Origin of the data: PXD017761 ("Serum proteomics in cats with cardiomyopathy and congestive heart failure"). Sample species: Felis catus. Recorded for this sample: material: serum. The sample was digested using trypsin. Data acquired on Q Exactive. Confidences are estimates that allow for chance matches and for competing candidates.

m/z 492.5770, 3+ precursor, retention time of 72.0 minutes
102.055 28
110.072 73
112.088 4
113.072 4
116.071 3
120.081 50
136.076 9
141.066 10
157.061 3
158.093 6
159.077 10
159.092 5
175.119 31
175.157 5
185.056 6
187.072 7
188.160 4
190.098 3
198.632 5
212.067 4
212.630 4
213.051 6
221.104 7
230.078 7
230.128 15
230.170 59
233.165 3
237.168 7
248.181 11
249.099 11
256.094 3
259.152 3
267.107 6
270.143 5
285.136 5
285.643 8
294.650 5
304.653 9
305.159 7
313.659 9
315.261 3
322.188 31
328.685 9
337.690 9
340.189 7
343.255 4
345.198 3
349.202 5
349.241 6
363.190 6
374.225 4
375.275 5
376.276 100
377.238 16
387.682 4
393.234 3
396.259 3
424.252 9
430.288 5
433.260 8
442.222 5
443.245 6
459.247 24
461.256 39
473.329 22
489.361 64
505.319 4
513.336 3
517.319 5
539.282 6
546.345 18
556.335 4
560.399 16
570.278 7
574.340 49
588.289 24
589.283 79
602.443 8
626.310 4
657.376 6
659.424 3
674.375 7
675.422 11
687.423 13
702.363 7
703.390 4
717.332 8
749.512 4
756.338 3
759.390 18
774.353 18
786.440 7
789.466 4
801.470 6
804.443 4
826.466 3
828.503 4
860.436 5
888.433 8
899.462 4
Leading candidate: [TMT6plex]-FN[Ammonia-loss]DLGEEHFR
Match probability: 0.75
Also possible: none in contention
Matched peaks:
immonium E: 102.055
immonium H: 110.072
immonium R-NH3: 112.088
immonium F: 120.081
y_1-NH3: 158.093
y_1: 175.119
y_3²⁺: 230.128
whole tag: 230.170
y_4-H2O²⁺: 285.643
y_4²⁺: 294.650
y_2-NH3: 305.159
y_2: 322.188
a_1: 349.241
b_1: 377.238
y_6²⁺: 387.682
y_3-NH3: 442.222
y_3: 459.247
y_4-H2O: 570.278
y_4: 588.289
b_3: 589.283
a_4: 674.375
b_4: 702.363
y_5: 717.332
y_6-H2O: 756.338
b_5: 759.390
y_6: 774.353
a_6: 860.436
b_6: 888.433